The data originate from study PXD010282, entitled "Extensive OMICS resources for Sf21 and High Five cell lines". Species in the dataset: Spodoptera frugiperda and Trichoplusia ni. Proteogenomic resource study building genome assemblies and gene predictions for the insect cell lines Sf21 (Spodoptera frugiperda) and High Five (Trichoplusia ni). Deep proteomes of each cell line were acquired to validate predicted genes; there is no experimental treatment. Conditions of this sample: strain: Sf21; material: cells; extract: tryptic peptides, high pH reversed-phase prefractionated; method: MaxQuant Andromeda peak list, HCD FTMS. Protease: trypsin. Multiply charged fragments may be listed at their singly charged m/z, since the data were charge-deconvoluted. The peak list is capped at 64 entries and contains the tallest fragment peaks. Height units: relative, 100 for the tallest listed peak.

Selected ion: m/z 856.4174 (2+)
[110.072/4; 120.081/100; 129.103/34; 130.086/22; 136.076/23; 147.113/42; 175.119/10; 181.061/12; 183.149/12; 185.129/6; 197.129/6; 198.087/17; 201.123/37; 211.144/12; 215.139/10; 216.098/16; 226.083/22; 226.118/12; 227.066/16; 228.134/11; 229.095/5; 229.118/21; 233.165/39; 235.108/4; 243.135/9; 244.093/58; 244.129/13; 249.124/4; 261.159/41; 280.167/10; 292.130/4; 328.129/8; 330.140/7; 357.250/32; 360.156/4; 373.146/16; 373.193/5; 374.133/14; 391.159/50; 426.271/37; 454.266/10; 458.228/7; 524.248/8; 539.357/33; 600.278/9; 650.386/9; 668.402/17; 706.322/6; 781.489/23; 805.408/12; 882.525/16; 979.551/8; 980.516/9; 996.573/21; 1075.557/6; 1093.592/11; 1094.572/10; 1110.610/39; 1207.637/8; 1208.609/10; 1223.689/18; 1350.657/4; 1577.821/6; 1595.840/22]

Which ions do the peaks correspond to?
- imm. F, 120.08
- y1-18, 129.10
- y1-17, 130.09
- y1, 147.11
- int PI-28, 183.15
- int TL-18, 197.13
- int PI, 211.14
- int TL, 215.14
- a2, 216.10
- b2-18, 226.08
- b2-17, 227.07
- int LN, 228.13
- int NN, 229.10
- int FL-28, 233.17
- int LE, 243.14
- b2, 244.09
- int FL, 261.16
- int NNT, 330.14
- y3, 357.25
- b3-18, 373.15
- b3-17, 374.13
- b3, 391.16
- y4-98, 426.27
- int NTLE, 458.23
- y4, 524.25
- y5-98, 539.36
- b5-18, 600.28
- y6-98, 668.40
- y7-98, 781.49
- y8-98, 882.53
- y8, 980.52
- y9-98, 996.57
- y10-98, 1110.61
- y11-98, 1223.69

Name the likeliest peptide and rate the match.
QDFLNNTLEIS[+79.9663]PIK
ID confidence: near certain, 99%
Competing matches: none found

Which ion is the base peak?
You are looking at imm. F at m/z 120.081, which corresponds to the immonium ion of phenylalanine.